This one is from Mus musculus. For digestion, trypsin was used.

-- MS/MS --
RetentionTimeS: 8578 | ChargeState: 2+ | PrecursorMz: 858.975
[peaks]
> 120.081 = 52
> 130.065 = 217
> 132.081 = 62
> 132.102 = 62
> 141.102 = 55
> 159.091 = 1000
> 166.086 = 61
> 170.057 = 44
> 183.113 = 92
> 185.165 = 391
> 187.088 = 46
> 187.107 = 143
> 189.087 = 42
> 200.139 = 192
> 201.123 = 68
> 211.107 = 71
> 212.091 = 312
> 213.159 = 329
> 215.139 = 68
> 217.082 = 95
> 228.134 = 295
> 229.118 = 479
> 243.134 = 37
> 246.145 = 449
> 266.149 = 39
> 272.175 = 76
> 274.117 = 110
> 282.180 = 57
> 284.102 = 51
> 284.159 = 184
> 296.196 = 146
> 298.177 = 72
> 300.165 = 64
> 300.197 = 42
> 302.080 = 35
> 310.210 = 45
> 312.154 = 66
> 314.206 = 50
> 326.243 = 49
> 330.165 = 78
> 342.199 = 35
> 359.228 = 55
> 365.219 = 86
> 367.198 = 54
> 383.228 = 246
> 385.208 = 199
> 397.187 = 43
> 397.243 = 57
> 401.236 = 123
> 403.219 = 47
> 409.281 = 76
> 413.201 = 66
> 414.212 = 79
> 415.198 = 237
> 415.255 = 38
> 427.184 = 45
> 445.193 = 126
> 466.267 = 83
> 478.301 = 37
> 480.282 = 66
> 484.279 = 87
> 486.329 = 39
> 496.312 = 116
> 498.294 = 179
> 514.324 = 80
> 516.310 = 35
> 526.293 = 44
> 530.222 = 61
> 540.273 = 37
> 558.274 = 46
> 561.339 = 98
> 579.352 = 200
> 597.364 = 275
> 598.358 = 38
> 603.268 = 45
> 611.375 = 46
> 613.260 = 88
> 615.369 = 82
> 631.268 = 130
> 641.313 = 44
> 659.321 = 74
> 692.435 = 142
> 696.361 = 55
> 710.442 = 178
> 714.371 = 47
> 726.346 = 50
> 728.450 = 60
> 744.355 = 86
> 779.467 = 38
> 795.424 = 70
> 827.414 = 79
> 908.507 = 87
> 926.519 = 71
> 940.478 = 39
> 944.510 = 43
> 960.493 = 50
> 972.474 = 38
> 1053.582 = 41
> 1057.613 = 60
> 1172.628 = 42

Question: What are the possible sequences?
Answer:
#1 VISTLTISEIDWLNL - confident

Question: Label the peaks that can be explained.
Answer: 132.102: y1 | 246.145: y2 | 359.228: y3 | 213.159: b2 | 401.236: b4 | 514.324: b5 | 615.369: b6 | 728.450: b7 | 1057.613: b10 | 1172.628: b11 | 228.134: y2-H2O | 229.118: y2-NH3 | 342.199: y3-NH3 | 972.474: y8-NH3 | 282.180: b3-H2O | 383.228: b4-H2O | 496.312: b5-H2O | 597.364: b6-H2O | 710.442: b7-H2O | 926.519: b9-H2O | 185.165: a2 | 486.329: a5 | 312.154: int(ISE-H2O) | 330.165: int(ISE) | 403.219: int(STLT) | 414.212: int(WLN) | 415.198: int(IDW) | 415.255: int(ISTL) | 445.193: int(SEID) | 159.091: W immonium

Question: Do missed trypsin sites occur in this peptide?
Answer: No site was missed.

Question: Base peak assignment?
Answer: m/z 159.091 is labelled W immonium, which refers to the immonium ion of tryptophan.

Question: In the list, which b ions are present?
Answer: b2, b4, b5, b6, b7, b10 and b11.

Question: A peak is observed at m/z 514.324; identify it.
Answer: The peak at m/z 514.324 is the ion b5, which here means the first 5 residues (VISTL), charge 1+.